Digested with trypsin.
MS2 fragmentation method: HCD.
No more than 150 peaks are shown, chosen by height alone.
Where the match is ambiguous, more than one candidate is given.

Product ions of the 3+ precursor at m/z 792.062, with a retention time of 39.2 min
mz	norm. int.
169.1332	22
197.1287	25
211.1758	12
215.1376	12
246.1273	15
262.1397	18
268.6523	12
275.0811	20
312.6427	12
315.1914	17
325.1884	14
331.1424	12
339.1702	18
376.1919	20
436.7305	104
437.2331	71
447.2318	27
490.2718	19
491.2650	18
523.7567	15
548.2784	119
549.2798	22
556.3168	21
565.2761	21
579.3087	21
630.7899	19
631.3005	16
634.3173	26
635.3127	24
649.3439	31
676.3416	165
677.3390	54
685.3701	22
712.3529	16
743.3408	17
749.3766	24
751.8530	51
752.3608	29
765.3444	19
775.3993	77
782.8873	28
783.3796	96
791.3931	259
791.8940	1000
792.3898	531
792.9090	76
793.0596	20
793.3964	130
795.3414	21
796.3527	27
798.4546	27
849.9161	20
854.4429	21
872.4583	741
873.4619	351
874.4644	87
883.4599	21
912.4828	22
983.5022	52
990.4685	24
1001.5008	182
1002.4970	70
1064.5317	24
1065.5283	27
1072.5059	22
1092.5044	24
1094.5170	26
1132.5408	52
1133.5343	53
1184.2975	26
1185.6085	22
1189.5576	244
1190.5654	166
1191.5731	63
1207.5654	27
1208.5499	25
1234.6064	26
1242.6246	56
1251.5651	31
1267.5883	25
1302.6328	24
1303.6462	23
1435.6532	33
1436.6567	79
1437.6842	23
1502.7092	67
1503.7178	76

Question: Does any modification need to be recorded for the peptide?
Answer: Yes. To be listed: carbamidomethylation on C9.

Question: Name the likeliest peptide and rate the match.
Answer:
* KNNKAELNC[Carbamidomethyl]LGMEPVQTANSR | firm, 99%

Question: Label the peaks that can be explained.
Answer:
  872.4583 y8
  873.4619 y8 13C
  1189.5576 y11
  1001.5008 y9
  1190.5654 y11 13C
  676.3416 y6
  548.2784 y5
  436.7305 y8 2+
  874.4644 y8 13C2
  775.3993 y7
  1503.7178 b13 13C
  437.2331 y8 2+ 13C
  1002.4970 y9 13C
  1502.7092 b13
  1191.5731 y11 13C2
  1242.6246 b11
  677.3390 y6 13C
  1133.5343 y10 13C
  1132.5408 y10
  983.5022 y9-H2O
  751.8530 b13 2+
  752.3608 b13 2+ 13C
  798.4546 b7
  447.2318 y4
  197.1287 PV internal
  1302.6328 y12
  1303.6462 y12 13C
  912.4828 b8
  685.3701 b6
  1072.5059 b9
  169.1332 PV-CO internal
  549.2798 y5 13C
  1185.6085 b10
  556.3168 b5
  854.4429 y8-H2O
  275.0811 NC[Carbamidomethyl] internal
  376.1919 y3
  849.9161 b15 2+
  743.3408 b13-NH3 2+
  325.1884 PVQ internal
  331.1424 C[Carbamidomethyl]LG internal

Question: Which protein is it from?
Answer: Chromodomain-helicase-DNA-binding protein 8 (CHD8, Q9HCK8), residues 2370 to 2390.